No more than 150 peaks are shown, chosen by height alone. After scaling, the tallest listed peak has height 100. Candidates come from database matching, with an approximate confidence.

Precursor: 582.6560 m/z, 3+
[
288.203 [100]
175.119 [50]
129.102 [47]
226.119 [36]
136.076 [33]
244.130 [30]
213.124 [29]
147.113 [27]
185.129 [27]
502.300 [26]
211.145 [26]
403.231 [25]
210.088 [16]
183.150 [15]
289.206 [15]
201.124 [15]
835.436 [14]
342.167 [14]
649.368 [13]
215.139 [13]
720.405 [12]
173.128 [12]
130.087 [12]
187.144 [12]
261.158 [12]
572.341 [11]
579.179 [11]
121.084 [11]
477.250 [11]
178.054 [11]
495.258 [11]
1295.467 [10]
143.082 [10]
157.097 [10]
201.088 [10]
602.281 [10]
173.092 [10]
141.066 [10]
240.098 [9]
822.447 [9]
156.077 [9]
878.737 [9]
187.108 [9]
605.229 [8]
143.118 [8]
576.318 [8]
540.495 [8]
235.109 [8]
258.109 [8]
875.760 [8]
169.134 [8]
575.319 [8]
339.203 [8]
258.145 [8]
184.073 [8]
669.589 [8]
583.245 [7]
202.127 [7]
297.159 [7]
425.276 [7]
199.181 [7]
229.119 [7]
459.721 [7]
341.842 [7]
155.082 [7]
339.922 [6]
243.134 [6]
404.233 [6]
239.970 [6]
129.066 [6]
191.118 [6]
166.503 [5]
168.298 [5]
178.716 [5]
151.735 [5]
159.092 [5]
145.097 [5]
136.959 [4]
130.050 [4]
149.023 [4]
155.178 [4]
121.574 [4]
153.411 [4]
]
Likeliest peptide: AATILAEQLDAFVDLR, probability 99%
Modified residues: none | Elemental formula: C78H128N20O25 | Error: +5.8 ppm | Explained intensity: 32% | Measured neutral mass: 1744.946 Da | Residues the ladder does not order: I4-L9
Peak identities:
143.082 b2
175.119 y1
226.119 b3-18
244.130 b3
288.203 y2
289.206 y2+i
339.203 b4-18
403.231 y3
404.233 y3+i
502.300 y4
649.368 y5
720.405 y6
835.436 y7

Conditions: Sample species: Vibrio anguillarum. The proteins underwent trypsin digestion. MS2 spectra: HCD, acquired on Q Exactive.